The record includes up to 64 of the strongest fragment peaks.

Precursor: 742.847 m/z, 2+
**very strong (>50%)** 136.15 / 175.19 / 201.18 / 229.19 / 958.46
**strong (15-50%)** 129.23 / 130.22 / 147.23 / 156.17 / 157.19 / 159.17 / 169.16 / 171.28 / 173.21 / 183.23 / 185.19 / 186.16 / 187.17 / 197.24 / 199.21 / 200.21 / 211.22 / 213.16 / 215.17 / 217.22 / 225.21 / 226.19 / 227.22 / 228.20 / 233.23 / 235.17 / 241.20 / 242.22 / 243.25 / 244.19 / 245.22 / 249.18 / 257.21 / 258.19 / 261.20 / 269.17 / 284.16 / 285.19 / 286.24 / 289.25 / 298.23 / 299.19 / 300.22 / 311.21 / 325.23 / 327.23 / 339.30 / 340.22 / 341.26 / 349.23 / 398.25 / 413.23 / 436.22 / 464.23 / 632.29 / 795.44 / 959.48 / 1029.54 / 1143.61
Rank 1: VELNAYYYYMR
Confidence in the match: 99%
Calculated monoisotopic mass: 1483.6806 Da
Cleavages seen: 7 of 10
Observed mass: 1483.679 Da
Peak labels:
136.15	Y immonium
175.19	y1
201.18	a2
211.22	b2-H2O
229.19	b2
289.25	y2-NH3
398.25	y5 2+
632.29	y4
795.44	y5
958.46	y6
959.48	y6 M+1
1029.54	y7
1143.61	y8

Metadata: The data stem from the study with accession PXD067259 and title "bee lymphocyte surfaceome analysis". The sample originates from Apis mellifera. Hemolymph hemocytes pelleted, washed with EDTA-DPBS or EDTA-ABC, cell-surface shaving with trypsin 1 h at 37°C, supernatant further digested 16 h, Omix tip cleanup; nano LC (uPAC column) on Orbitrap Exploris 240, 60 min DDA shotgun. Recorded for this sample: material: hemocytes; extract: cell-surface tryptic shaving peptides. The digesting enzyme was trypsin. How were the spectra acquired? On Orbitrap Exploris 240, using HCD. Fragment masses are of low resolution, good to about 0.5 m/z.